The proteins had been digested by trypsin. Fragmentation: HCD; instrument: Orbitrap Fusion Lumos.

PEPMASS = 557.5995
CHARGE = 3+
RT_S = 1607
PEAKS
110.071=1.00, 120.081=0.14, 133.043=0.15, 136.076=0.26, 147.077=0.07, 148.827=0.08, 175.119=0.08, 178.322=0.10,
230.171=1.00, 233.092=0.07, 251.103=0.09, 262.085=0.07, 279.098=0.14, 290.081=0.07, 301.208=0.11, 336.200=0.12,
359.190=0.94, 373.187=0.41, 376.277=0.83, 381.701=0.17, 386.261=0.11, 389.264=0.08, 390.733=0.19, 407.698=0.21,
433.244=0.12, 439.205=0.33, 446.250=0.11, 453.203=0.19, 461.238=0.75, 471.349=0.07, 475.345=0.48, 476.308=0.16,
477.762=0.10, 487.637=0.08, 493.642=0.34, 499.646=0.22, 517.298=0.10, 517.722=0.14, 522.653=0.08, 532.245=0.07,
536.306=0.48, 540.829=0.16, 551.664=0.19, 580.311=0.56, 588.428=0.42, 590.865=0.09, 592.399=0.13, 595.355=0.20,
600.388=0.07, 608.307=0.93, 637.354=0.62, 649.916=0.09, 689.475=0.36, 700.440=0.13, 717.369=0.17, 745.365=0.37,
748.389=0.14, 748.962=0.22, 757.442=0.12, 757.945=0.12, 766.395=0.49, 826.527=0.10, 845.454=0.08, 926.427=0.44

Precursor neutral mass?
Applying (m/z − 1.00728) × 3 yields 1669.777 Da.

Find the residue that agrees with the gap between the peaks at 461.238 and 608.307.
For a gap of 147.069, the match is phenylalanine (F), with residue mass 147.068.

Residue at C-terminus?
It is lysine (K).

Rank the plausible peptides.
[TMT6plex]-AC[Carbamidomethyl]FHC[Carbamidomethyl]ETC[Carbamidomethyl]K[TMT6plex] - almost certain

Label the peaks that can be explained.
- y1, 376.277
- y2, 536.306
- y3, 637.354
- y4, 766.395
- y5, 926.427
- y6(2+), 532.245
- b1, 301.208
- b2, 461.238
- b3, 608.307
- b4, 745.365
- b4(2+), 373.187
- b5(2+), 453.203
- b6(2+), 517.722
- y4-H2O, 748.389
- a2, 433.244
- a3, 580.311
- a4, 717.369
- internal TC[Carbamidomethyl], 262.085
- internal C[Carbamidomethyl]E, 290.081
- Imm-H, 110.071
- Imm-F, 120.081
- Imm-C(cam), 133.043
- tag ion, 230.171

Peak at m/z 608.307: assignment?
The peak at m/z 608.307 is the ion b3, which here means the first 3 residues (ACF), charge 1+.

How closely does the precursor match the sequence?
Calc. m/z 557.6000, error -0.8 ppm.

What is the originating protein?
LIM and SH3 domain protein 1 (LASP1, Q14847), residues 28 to 36.